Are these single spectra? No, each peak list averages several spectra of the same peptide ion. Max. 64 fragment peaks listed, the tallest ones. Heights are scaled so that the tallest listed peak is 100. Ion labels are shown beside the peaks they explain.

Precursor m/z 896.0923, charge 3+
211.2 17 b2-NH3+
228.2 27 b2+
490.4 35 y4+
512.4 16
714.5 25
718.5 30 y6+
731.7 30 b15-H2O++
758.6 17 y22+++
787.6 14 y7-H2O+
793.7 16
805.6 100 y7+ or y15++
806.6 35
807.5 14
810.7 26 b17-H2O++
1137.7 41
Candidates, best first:
#1 LNEGAAHGPTESNNSASMLSVETIEK: 0.60
#2 other: 0.40

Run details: Source species: Zea mays. Ions fragmented via HCD. Fragment m/z values are accurate only to about 0.5.